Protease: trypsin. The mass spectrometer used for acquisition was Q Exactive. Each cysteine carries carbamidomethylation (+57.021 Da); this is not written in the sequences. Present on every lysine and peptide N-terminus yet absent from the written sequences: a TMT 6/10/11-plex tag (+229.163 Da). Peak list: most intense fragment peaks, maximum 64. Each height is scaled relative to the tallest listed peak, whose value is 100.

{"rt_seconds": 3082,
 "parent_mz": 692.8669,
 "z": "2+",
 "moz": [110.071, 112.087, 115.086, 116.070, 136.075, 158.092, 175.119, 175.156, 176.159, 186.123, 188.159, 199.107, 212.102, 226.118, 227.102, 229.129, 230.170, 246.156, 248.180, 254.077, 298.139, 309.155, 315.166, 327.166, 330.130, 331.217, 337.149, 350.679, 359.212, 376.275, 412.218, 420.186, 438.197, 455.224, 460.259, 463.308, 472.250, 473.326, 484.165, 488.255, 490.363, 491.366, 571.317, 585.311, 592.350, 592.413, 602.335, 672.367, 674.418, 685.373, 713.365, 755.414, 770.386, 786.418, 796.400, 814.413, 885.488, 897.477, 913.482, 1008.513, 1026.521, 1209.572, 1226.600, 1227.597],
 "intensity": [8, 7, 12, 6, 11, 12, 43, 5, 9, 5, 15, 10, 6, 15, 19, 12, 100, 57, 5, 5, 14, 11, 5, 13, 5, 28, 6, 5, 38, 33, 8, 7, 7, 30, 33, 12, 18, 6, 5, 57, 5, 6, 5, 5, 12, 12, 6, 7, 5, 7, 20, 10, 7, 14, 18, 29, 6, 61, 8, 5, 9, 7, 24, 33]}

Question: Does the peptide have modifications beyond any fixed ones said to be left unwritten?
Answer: None.

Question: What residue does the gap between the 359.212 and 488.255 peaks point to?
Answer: The separation is 129.043, consistent with glutamate (E) at residue mass 129.043.

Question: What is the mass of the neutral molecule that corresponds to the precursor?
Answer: Multiplying (m/z − 1.00728) by 2 gives a neutral mass of 1383.719 Da.

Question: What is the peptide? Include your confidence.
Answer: EEPQTVPEAR 99%

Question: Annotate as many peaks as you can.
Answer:
intact tag 230.170
y8 897.477
y2 246.156
b2 488.255
y1 175.119
b1 359.212
a2 460.259
y4-NH3 455.224
b5 814.413
a1 331.217
b4 713.365
internal EP 227.102
y4 472.250
b5-H2O 796.400
internal PQ 226.118
a5 786.418
internal PEA 298.139
internal PQT 327.166
y1-NH3 158.092
y2-NH3 229.129
internal PQT-H2O 309.155
internal EP-CO 199.107
y9 1026.521
b6 913.482
y6 672.367
immonium R-NH3 112.087
a4 685.373
a6 885.488
y5 571.317
b3 585.311
y9-H2O 1008.513

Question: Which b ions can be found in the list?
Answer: b1, b2, b3, b4, b5 and b6.

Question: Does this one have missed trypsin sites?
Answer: No missed cleavages.

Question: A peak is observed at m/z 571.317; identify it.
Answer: Identity of m/z 571.317: y5 - the last 5 residues (VPEAR), charge 1+.